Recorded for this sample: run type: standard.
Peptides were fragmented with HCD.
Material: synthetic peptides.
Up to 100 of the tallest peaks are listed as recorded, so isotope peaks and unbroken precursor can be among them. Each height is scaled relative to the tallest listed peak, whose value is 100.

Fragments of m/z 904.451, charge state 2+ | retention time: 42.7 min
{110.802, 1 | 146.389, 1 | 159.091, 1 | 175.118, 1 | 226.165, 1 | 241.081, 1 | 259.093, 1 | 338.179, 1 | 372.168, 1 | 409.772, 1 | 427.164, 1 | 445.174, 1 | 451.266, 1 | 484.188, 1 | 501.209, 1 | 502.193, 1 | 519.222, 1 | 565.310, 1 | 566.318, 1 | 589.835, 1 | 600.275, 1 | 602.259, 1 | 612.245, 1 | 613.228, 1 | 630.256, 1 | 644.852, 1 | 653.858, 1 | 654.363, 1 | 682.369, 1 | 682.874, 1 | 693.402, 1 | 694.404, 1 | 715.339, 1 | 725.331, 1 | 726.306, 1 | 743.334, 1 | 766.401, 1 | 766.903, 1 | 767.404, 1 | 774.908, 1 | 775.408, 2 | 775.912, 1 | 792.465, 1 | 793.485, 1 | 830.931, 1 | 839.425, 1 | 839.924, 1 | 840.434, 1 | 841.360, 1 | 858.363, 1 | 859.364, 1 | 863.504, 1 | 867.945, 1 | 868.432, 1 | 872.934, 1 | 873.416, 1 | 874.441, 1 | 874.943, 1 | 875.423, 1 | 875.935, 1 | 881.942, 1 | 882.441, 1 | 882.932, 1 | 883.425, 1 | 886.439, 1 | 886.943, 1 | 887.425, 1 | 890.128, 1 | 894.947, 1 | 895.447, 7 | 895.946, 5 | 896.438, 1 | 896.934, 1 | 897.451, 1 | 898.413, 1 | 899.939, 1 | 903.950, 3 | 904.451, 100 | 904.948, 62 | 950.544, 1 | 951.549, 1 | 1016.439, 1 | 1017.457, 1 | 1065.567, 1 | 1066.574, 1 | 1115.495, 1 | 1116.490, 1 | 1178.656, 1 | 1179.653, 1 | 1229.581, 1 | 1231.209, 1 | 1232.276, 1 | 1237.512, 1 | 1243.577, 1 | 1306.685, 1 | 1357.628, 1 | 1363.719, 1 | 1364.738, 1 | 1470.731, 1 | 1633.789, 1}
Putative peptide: EEWGQLDSAVKNLYR
Probability: 0.99
Mods: none | Formula: C80H122N22O26 | Intensity explained: 96% | Cleavages seen: 14 of 14
Ion assignments:
mz,ion
159.091,W immonium
175.118,y1
241.081,b2-H2O
259.093,b2
338.179,y2
372.168,int WGQ
427.164,b3-H2O
445.174,b3
451.266,y3
484.188,b4-H2O
501.209,int EWGQ
502.193,b4
565.310,y4
566.318,y4 13C
589.835,y10++
602.259,a5
612.245,b5-H2O
613.228,b5-NH3
630.256,b5
644.852,y11-H2O++
653.858,y11++
654.363,y11++ 13C
682.369,y12++
682.874,y12++ 13C
693.402,y5
694.404,y5 13C
715.339,a6
725.331,b6-H2O
726.306,b6-NH3
743.334,b6
766.401,y13-H2O++
766.903,y13-H2O++ 13C
767.404,y13-H2O++ 13C2
775.408,y13++
775.912,y13++ 13C
792.465,y6
830.931,y14-H2O++
839.924,y14++
858.363,b7
859.364,b7 13C
863.504,y7
895.447,prec-H2O++
895.946,prec-H2O++ 13C
904.451,prec++
904.948,prec++ 13C
950.544,y8
951.549,y8 13C
1016.439,b9
1065.567,y9
1066.574,y9 13C
1115.495,b10
1116.490,b10 13C
1178.656,y10
1179.653,y10 13C
1243.577,b11
1357.628,b12
1363.719,y12
1470.731,b13
1633.789,b14